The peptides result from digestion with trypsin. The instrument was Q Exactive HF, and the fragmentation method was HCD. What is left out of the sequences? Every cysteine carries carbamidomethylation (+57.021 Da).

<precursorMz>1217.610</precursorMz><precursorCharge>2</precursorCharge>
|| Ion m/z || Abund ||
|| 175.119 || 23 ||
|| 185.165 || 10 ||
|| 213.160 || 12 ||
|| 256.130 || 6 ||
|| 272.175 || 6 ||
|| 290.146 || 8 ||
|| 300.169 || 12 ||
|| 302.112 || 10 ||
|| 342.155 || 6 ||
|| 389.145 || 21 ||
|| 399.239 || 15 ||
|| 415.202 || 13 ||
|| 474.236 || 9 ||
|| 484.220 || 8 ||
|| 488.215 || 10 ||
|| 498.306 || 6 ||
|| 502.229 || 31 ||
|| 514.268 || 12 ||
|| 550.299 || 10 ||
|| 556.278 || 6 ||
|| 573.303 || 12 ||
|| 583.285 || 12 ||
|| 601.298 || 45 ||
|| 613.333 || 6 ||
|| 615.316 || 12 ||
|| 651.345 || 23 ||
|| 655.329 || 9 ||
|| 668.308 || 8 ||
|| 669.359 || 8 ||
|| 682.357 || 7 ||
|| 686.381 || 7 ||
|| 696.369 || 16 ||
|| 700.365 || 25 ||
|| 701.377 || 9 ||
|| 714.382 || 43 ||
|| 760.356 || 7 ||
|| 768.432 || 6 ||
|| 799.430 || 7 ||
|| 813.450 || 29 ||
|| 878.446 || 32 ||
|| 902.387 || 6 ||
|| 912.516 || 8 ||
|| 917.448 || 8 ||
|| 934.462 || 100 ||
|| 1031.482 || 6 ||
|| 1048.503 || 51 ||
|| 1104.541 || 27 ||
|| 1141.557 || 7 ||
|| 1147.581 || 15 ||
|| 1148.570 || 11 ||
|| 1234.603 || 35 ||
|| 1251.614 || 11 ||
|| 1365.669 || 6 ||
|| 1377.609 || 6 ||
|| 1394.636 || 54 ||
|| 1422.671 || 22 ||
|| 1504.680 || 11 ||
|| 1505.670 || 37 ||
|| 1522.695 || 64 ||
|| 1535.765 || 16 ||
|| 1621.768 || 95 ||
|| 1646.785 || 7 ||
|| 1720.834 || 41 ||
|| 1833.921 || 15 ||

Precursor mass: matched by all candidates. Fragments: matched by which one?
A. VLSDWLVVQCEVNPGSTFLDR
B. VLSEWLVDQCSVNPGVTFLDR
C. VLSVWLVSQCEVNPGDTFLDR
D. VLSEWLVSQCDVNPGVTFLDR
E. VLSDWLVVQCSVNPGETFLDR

E fits best. How many b and y ions does each candidate match? 16 for A, 6 for B, 5 for C, 6 for D and 18 for E.

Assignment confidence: 99%
Matched peaks: 175.119: y1; 290.146: y2; 550.299: y4; 651.345: y5; 934.462: y8; 1048.503: y9; 1147.581: y10; 1234.603: y11; 1394.636: y12; 1522.695: y13; 1621.768: y14; 1720.834: y15; 1833.921: y16; 213.160: b2; 601.298: b5; 714.382: b6; 813.450: b7; 912.516: b8; 1031.482: y9-NH3; 1377.609: y12-NH3; 1504.680: y13-H2O; 1505.670: y13-NH3; 583.285: b5-H2O; 696.369: b6-H2O; 185.165: a2; 573.303: a5; 272.175: WL-CO internal; 300.169: WL internal; 302.112: DW internal; 389.145: SDW internal; 399.239: WLV internal; 498.306: WLVV internal; 502.229: LSDW internal; 514.268: DWLV internal